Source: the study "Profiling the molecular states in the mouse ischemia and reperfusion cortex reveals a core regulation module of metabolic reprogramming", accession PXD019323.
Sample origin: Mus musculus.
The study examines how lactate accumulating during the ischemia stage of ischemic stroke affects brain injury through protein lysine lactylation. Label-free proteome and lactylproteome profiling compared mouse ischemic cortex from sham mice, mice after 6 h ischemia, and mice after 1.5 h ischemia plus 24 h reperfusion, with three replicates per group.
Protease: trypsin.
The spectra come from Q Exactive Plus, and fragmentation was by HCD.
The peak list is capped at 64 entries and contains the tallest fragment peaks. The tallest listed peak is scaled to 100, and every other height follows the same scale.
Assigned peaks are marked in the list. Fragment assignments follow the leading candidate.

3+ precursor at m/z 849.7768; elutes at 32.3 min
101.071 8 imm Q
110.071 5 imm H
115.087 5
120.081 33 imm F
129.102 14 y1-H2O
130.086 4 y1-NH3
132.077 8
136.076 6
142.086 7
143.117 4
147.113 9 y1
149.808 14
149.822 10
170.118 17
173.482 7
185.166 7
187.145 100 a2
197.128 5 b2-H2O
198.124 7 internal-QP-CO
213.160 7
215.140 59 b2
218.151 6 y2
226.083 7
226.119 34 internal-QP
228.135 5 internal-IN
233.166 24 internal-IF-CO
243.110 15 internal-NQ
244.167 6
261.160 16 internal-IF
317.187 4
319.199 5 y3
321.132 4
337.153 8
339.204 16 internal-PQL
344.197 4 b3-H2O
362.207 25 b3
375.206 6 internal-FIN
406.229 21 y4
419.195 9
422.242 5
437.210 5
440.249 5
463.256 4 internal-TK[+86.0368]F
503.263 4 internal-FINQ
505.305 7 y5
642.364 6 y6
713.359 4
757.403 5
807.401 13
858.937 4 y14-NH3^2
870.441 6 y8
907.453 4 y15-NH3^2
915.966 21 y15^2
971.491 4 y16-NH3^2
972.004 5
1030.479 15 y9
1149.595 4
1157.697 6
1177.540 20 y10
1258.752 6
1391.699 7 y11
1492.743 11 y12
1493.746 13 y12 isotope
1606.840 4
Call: TIFINQPQLTK[+86.0368]FC[+57.0215]NNHVSTAK [90%]
Modified residues: hydroxyisobutyrylation on K11 and carbamidomethylation on C13 | Matched intensity: 75% | Bond coverage: 14 of 20 | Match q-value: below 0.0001 | Taxon: Mus musculus | Order taken from the database: T1-I2, I4-Q6, P7-L9